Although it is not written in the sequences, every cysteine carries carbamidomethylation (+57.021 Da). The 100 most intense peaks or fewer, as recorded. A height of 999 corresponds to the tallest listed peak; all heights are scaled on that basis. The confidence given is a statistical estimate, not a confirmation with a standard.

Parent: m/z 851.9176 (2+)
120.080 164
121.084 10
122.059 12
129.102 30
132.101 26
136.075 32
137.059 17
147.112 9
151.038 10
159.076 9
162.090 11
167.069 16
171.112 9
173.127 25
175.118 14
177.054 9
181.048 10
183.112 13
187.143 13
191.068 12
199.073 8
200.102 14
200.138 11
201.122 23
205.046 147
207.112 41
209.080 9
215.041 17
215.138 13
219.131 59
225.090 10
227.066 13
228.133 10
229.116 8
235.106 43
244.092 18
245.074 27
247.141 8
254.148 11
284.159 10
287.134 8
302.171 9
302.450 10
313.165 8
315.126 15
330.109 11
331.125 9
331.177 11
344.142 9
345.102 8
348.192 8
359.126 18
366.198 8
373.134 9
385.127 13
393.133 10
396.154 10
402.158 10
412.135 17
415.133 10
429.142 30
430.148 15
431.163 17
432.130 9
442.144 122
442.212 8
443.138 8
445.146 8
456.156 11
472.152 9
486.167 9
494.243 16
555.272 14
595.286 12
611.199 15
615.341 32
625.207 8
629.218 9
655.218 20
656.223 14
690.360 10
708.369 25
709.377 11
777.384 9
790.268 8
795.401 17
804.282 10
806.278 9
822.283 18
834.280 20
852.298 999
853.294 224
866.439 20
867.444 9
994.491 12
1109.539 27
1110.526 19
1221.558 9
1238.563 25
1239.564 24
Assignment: KAMYTLSAQDEVFSL
Estimated confidence: 99%
PTMs: none
Calculated mass: 1701.8284 Da
Mass error: -4.5 ppm
Intensity explained: 21%
Backbone bonds with an ion: 13 of 14
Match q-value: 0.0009
Protein: Small ribosomal subunit protein RACK1 (ASC1, P38011)
Neutral mass: 1701.821 Da
Specificity: one end was not made by the enzyme
Residues whose order the peaks leave open: K1-A2
Peaks accounted for: 132.101 -> y1 +L, 219.131 -> y2 +S, 366.198 -> y3 +F, 200.138 -> b2 +KA, 331.177 -> b3 +M, 494.243 -> b4 +Y, 595.286 -> b5 +T, 708.369 -> b6 +L, 795.401 -> b7 +S, 866.439 -> b8 +A, 994.491 -> b9 +Q, 555.272 -> b10^2 +D, 1238.563 -> b11 +E, 201.122 -> y2-H2O, 348.192 -> y3-H2O, 183.112 -> b2-NH3, 313.165 -> b3-H2O, 690.360 -> b6-H2O, 777.384 -> b7-H2O, 284.159 -> int. TLS-H2O, 287.134 -> int. SAQ, 302.171 -> int. TLS, 315.126 -> int. AQD, 344.142 -> int. DEV, 373.134 -> int. QDE, 396.154 -> int. MYT, 402.158 -> int. SAQD, 120.080 -> immonium F, 136.075 -> immonium Y, 121.084 -> immonium F+i, 709.377 -> b6+i, 867.444 -> b8+i, 1239.564 -> b11+i

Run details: The sample is from Saccharomyces cerevisiae. The sample: strain: BY4741; material: anti-HA immunoprecipitate of cell lysate; genotype: rub1 deletion expressing HA-tagged P. falciparum NEDD8; treatment: anti-HA immunoprecipitation; medium: YPD; extract: in-gel tryptic digest. Digested with trypsin. The mass spectrometer used was Q Exactive HF, with HCD as the fragmentation method.